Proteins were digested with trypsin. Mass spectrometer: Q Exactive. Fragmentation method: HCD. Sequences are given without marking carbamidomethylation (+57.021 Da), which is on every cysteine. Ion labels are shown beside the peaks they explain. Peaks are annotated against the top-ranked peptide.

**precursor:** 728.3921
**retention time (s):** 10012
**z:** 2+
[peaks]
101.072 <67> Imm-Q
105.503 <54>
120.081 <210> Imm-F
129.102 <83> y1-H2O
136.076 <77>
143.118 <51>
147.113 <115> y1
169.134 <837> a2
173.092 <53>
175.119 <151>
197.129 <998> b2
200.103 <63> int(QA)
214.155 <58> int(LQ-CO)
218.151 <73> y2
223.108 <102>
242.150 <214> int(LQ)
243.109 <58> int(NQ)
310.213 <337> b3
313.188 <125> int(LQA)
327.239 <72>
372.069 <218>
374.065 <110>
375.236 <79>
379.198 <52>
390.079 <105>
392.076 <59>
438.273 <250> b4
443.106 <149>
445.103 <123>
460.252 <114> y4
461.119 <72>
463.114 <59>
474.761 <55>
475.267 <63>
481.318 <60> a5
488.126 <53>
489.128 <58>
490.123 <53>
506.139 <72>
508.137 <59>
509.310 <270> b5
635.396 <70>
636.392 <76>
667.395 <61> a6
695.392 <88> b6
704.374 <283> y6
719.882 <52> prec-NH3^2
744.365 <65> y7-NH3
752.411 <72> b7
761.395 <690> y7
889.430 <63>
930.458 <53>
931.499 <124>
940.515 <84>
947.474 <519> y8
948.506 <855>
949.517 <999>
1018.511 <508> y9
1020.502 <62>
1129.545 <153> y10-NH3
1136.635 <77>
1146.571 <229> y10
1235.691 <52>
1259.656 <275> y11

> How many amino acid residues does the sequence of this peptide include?
Peptide length = 13 residues.

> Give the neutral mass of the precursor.
Mass (neutral) 1454.770 Da, computed as (m/z − 1.00728) × 2.

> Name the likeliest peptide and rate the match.
1. PVLQAWGPFNQAK, 99%

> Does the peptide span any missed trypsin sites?
No, none.

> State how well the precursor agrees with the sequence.
m/z calculated: 728.3908. Resulting error: +1.8 ppm.

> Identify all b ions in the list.
b2, b3, b4, b5, b6 and b7.

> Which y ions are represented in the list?
y1, y2, y4, y6, y7, y8, y9, y10 and y11.